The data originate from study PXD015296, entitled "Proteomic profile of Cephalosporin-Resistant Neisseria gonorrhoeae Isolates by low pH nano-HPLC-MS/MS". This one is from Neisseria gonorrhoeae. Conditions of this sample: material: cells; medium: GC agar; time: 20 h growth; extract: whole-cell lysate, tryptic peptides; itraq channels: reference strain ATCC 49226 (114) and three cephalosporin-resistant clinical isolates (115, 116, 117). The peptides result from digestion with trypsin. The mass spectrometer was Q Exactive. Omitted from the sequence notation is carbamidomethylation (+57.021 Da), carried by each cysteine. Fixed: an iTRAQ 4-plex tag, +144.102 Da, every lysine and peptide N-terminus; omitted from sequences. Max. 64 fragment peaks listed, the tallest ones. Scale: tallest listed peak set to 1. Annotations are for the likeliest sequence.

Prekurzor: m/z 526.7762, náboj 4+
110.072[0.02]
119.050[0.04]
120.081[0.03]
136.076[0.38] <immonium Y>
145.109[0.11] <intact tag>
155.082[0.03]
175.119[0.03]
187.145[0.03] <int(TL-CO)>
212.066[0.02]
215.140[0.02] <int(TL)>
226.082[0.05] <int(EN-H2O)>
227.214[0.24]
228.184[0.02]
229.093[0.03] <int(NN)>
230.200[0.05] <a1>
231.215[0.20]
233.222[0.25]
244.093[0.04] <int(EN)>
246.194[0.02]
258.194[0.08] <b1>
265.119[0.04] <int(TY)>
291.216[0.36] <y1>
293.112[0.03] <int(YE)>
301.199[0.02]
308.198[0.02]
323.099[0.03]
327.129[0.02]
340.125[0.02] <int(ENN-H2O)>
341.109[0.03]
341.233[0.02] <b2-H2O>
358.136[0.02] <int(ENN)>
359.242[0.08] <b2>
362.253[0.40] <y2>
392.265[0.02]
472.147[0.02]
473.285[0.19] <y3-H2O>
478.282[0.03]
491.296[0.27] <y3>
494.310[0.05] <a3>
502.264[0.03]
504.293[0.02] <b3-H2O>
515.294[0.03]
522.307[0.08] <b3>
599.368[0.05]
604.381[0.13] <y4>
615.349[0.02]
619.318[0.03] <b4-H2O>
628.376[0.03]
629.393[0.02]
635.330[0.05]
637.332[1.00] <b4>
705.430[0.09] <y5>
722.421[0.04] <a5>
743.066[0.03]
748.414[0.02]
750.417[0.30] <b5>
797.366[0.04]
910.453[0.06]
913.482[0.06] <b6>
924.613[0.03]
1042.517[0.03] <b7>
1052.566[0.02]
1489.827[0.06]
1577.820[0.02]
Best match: LTYDLYENNETLEAK, probability 90%
Elemental formula: C88[13C]6H146N20[15N]2O32; Monoisotopic mass: 2103.0616 Da; Mass error: +6.7 ppm; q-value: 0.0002; Precursor neutral mass: 2103.076 Da